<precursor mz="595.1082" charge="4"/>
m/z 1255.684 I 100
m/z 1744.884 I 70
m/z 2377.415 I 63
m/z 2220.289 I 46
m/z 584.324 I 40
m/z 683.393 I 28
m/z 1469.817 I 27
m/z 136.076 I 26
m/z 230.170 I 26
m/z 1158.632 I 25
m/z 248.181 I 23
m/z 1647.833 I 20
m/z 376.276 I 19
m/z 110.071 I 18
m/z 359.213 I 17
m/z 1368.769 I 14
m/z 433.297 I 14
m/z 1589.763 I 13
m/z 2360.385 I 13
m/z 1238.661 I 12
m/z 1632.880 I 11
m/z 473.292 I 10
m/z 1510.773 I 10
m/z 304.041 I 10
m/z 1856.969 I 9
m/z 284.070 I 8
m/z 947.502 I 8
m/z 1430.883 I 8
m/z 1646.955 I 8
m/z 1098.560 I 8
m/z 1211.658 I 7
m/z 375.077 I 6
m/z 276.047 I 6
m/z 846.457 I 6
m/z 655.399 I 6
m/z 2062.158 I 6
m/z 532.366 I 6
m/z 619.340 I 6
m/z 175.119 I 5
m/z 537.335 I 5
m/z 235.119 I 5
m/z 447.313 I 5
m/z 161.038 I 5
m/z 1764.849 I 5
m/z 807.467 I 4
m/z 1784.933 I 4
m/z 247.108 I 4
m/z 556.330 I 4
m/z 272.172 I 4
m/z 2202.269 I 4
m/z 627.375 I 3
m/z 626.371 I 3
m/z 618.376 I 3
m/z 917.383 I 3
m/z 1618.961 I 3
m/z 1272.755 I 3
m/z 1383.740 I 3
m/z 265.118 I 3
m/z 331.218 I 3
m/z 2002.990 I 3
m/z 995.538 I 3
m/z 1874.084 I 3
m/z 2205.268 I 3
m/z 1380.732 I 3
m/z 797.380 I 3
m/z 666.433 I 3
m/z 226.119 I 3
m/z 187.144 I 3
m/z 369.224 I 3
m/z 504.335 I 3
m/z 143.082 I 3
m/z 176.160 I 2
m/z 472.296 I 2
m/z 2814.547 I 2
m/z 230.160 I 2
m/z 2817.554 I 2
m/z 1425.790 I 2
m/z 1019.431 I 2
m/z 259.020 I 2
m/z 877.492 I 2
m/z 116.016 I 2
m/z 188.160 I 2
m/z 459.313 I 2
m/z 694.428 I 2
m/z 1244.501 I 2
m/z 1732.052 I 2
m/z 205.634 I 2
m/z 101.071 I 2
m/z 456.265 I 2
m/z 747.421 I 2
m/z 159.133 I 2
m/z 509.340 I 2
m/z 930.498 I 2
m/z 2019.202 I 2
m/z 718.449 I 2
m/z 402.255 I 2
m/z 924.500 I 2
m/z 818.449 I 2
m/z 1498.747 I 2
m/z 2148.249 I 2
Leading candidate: (tmt)-EIK(tmt)EK(tmt)DSELNQK(tmt)
P(correct): 90%
Also possible: none in contention
Modified residues: a TMT 6/10/11-plex tag on the N-terminus, a TMT 6/10/11-plex tag on K3, a TMT 6/10/11-plex tag on K5 and a TMT 6/10/11-plex tag on K12 | Molecular formula: C93[13C]16H185N21[15N]4O32 | Calculated monoisotopic mass: 2376.4036 Da | Cleavages seen: 7 of 11 | Protein: Structural maintenance of chromosomes protein 1A (SMC1A, Q14683) | Position in protein: 283-294 | Species: Homo sapiens | Precursor neutral mass: 2376.404 Da | Order not fixed by the main ion series: K3-D6, S7-E8
Peaks accounted for:
m/z 376.28: y1
m/z 504.34: y2
m/z 618.38: y3
m/z 2019.20: y11
m/z 359.21: b1
m/z 472.30: b2
m/z 1430.88: b6
m/z 1646.96: b8
m/z 1874.08: b10
m/z 331.22: a1
m/z 1618.96: a8
m/z 2377.42: parent
m/z 101.07: immonium Q
m/z 230.17: tag ion

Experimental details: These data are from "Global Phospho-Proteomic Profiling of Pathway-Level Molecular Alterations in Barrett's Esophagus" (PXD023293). Sample origin: Homo sapiens. Recorded for this sample: material: esophageal biopsy; multiplexed: Barrett's esophagus, paired adjacent normal and non-Barrett's control biopsies. The digest was prepared with trypsin. Measured on Q Exactive HF-X. Where isotope peaks gave a fragment's charge, it was converted to its singly charged m/z.